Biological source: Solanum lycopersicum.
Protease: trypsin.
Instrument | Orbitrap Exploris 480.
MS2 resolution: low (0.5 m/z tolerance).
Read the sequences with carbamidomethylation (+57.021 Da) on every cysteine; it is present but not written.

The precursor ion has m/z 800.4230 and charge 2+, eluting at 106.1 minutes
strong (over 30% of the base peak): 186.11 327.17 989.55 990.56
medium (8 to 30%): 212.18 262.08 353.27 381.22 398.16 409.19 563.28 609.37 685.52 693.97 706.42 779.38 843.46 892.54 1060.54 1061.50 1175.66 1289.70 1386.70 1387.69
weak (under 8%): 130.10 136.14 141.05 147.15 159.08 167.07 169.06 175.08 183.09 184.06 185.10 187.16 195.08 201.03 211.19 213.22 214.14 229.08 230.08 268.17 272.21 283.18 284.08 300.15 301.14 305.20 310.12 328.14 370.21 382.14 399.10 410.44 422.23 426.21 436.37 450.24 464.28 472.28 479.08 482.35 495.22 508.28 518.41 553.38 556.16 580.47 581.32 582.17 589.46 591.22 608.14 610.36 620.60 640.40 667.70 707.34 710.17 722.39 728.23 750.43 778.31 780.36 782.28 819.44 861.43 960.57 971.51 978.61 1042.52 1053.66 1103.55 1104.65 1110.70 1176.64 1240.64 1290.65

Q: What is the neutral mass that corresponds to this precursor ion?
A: 1598.831 Da [(m/z − 1.00728) × 2].

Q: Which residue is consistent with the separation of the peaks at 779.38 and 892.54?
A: The gap comes to 113.16. The residue that fits is leucine or isoleucine (L/I), residue mass 113.08.

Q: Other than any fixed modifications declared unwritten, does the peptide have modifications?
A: No modifications to list.

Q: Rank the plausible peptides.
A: NVPNDAPLGLTVFDK (99%)

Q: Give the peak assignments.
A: y1 = 147.15 | y2 = 262.08 | y3 = 409.19 | y4 = 508.28 | y5 = 609.37 | y6 = 722.39 | y7 = 779.38 | y8 = 892.54 | y9 = 989.55 | y10 = 1060.54 | y11 = 1175.66 | y12 = 1289.70 | y13 = 1386.70 | y13^2 = 693.97 | b2 = 214.14 | y1-NH3 = 130.10 | y7-H2O^2 = 381.22 | y9-H2O = 971.51 | y10-H2O = 1042.52 | b9-NH3 = 861.43 | a2 = 186.11 | a3 = 283.18 | y5 isotope = 610.36 | y7 isotope = 780.36 | y9 isotope = 990.56 | y10 isotope = 1061.50 | y11 isotope = 1176.64 | y12 isotope = 1290.65 | y13 isotope = 1387.69

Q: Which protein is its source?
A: Rieske domain-containing protein (LOC101252762, A0A3Q7JDW3), residues 113 to 127.